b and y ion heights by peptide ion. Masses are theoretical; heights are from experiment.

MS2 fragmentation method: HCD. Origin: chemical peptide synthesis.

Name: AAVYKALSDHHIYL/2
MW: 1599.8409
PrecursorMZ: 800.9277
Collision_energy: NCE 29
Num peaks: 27
132.102 30 y1+
143.081 80 b2+
242.150 410 b3+
295.165 90 y2+
405.213 90 b4+
528.777 60 b10++
545.308 120 y4+
597.307 999 b11++
598.825 50 y10++
604.345 210 b6+
653.849 749 b12++
680.356 140 y11++
682.367 180 y5+
717.429 90 b7+
729.891 70 y12++
735.380 400 b13++
765.409 80 y13++
797.394 50 y6+
884.426 160 y7+
919.488 140 b9+
997.510 130 y8+
1056.547 390 b10+
1068.547 330 y9+
1193.606 120 b11+
1196.642 160 y10+
1306.690 40 b12+
1359.706 90 y11+

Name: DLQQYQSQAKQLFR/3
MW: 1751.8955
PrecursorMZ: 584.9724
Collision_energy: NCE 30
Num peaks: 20
175.119 30 y1+
229.118 549 b2+
322.187 20 y2+
357.177 230 b3+
381.735 90 y6++
435.271 60 y3+
445.764 20 y7++
485.235 50 b4+
489.280 370 y8++
553.309 420 y9++
634.841 999 y10++
691.425 270 y5+
698.870 899 y11++
762.462 450 y6+
762.900 619 y12++
819.442 20 y13++
890.521 160 y7+
977.553 490 y8+
1105.611 190 y9+
1268.675 120 y10+

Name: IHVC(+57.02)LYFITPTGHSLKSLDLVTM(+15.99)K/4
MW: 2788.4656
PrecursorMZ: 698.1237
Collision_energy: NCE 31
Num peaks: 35
147.113 200 y1+
251.150 342 b2+
294.148 171 y2+
350.219 171 b3+
393.702 86 b6++
395.196 285 y3+
467.236 114 b7++
482.266 29 y13+++
494.264 114 y4+
510.249 200 b4+
525.797 29 y9++
548.299 371 y15+++
574.302 114 b9++
581.982 86 y16+++
607.348 200 y5+
623.333 428 b5+
694.384 143 y12++
722.375 114 y6+
722.895 86 y13++
728.382 57 b19+++
770.392 57 b13++
773.419 143 y14++
786.397 742 b6+
821.945 999 y15++
872.469 485 y16++
922.491 143 y8+
929.011 143 y17++
933.465 799 b7+
1002.545 86 y18++
1046.549 171 b8+
1050.586 86 y9+
1148.612 29 b20++
1163.670 29 y10+
1248.670 57 b22++
1250.702 86 y11+

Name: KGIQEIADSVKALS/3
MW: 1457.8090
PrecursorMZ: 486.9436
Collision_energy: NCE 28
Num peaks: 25
106.050 310 y1+
219.134 30 y2+
278.658 100 b5++
299.208 50 b3+
302.687 40 y6++
335.200 80 b6++
360.200 20 y7++
370.719 40 b7++
395.719 20 y8++
418.266 220 y4+
427.266 100 b4+
471.748 20 b9++
517.334 150 y5+
556.309 999 b5+
585.330 30 b11++
604.366 230 y6+
620.848 330 b12++
669.393 509 b6+
677.390 160 b13++
719.393 370 y7+
740.430 120 b7+
790.430 240 y8+
855.457 80 b8+
942.489 30 b9+
1041.557 70 b10+

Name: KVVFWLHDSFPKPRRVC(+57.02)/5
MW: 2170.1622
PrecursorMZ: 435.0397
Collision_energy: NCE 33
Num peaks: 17
179.048 999 y1+
228.171 60 b2+
278.117 60 y2+
304.845 10 y7+++
327.239 60 b3+
344.190 30 y5++
408.237 10 y6++
456.763 160 y7++
466.907 170 y11+++
474.307 30 b4+
504.602 30 y12+++
566.628 30 y13+++
573.814 120 y9++
615.651 20 y14+++
631.327 150 y10++
699.857 100 y11++
756.399 70 y12++

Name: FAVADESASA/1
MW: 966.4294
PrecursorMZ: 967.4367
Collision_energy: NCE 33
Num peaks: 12
177.087 120 y2+
219.113 999 b2+
248.124 20 y3+
318.181 709 b3+
335.156 40 y4+
389.218 180 b4+
504.245 230 b5+
579.226 30 y6+
633.288 100 b6+
650.263 20 y7+
720.320 130 b7+
791.357 40 b8+

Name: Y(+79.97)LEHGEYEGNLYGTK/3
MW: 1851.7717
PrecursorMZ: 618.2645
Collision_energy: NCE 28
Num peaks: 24
147.113 170 y1+
248.160 100 y2+
305.182 320 y3+
348.190 20 y6++
357.121 170 b2+
405.147 30 b6++
468.245 440 y4+
486.679 40 b7++
551.200 30 b8++
581.329 230 y5+
623.223 120 b4+
680.244 110 b5+
684.315 80 y12++
693.274 70 b11++
695.372 170 y6+
752.394 999 y7+
805.378 30 y14++
809.287 969 b6+
881.436 240 y8+
972.350 529 b7+
1044.500 40 y9+
1101.392 100 b8+
1158.414 100 b9+
1272.457 110 b10+

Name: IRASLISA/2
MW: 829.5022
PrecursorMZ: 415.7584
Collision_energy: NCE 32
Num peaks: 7
177.087 729 y2+
270.192 40 b2+
371.235 20 b7++
428.262 140 b4+
541.346 999 b5+
654.430 599 b6+
741.462 80 b7+